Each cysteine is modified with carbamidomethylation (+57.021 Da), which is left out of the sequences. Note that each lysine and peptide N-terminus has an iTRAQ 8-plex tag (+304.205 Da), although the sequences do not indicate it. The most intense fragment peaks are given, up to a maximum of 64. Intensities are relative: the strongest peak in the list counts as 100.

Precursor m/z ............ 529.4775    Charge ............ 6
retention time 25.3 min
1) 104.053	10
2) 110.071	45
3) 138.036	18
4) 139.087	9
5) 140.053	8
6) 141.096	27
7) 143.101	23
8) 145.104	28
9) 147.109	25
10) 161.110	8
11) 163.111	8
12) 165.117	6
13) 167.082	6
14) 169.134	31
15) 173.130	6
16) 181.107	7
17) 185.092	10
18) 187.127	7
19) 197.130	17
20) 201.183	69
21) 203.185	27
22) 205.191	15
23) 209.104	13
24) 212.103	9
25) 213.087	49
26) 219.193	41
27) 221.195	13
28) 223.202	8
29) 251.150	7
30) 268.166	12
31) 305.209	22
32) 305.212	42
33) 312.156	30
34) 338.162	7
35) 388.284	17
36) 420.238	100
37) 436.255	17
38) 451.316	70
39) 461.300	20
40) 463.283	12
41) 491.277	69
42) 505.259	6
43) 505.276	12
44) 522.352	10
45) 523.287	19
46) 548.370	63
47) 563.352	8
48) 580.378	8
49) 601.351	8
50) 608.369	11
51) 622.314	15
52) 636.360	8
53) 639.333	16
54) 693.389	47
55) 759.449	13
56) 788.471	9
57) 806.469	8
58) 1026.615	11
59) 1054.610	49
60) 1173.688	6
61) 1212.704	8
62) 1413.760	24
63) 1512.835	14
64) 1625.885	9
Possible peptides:
#1 DAMKFPDVIHAFKPNPK - confident
Modifications: only the fixed ones | Elemental formula: C119[13C]28H235N35[15N]4O35S | Calculated mass: 3170.8349 Da | Bond coverage: 9 of 16 | Protein: Catalase (Ahy_A08g037744, A0A445BRP0) | Residues: 147-163 | Measured neutral mass: 3170.821 Da
Ion assignments: y1 = 451.316; y2 = 548.370; b1 = 420.238; b2 = 491.277; b3 = 622.314; b4 = 1054.610; b5^2 = 601.351; b7 = 1413.760; b8 = 1512.835; a2 = 463.283; a4 = 1026.615; int(PDV) = 312.156; int(HAFK) = 788.471; imm. M = 104.053; imm. H = 110.071; whole tag = 305.212

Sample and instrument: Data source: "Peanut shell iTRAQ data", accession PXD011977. Species of origin: Arachis hypogaea. Conditions of this sample: run type: fraction series; material: shell; extract: high-pH reversed-phase peptide fraction; itraq channels: mixed treatment conditions. Cleavage enzyme: trypsin. Spectrometer: TripleTOF 5600.